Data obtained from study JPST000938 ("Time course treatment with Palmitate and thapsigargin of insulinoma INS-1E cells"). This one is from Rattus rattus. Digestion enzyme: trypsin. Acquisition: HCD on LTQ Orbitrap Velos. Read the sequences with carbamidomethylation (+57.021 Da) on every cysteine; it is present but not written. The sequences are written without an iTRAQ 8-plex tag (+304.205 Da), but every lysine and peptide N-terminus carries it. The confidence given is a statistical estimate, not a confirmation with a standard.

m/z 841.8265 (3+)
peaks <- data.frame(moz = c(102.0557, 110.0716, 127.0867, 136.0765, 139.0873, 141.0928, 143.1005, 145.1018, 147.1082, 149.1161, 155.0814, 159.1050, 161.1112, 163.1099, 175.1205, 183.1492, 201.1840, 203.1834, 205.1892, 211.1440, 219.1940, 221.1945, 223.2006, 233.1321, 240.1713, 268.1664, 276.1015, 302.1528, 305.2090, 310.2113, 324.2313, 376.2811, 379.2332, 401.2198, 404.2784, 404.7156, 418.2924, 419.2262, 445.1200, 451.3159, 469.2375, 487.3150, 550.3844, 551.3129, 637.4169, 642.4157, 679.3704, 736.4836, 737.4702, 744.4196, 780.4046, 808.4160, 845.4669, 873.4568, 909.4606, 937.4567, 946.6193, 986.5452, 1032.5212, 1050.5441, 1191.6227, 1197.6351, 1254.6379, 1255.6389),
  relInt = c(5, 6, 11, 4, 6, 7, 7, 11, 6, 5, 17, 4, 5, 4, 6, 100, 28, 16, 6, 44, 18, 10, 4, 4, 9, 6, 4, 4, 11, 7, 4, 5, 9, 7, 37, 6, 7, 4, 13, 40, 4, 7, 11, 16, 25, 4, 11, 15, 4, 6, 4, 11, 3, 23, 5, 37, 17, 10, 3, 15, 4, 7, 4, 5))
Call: VM(+15.99)QEEIFGPILPIVSVK 0.99
PTMs: oxidation on M2; Molecular formula: C103[13C]14H195N25[15N]2O31S; Calculated monoisotopic mass: 2522.4643 Da; Explained intensity: 45%; Cleavages seen: 12 of 16; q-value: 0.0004; Source protein: Aldehyde dehydrogenase family 3 member A2 (Aldh3a2, P30839); Residues: 327-343; Neutral mass: 2522.458 Da
Matched peaks: 451.32 [y1], 404.28 [b1], 937.46 [b5], 637.42 [y3], 873.46 [b5-CH4SO], 946.62 [y6], 551.31 [b2], 1050.54 [b6], 736.48 [y4], 305.21 [whole tag], 550.38 [y2], 808.42 [b4], 679.37 [b3], 986.55 [b6-CH4SO], 487.32 [b2-CH4SO], 310.21 [y3-H2O++], 268.17 [internal GPI], 744.42 [b4-CH4SO], 376.28 [a1], 1255.64 [b8 isotope], 909.46 [a5], 102.06 [Imm-E], 302.15 [internal FGP], 324.23 [internal PIL], 1254.64 [b8], 737.47 [y11++], 1032.52 [b6-H2O]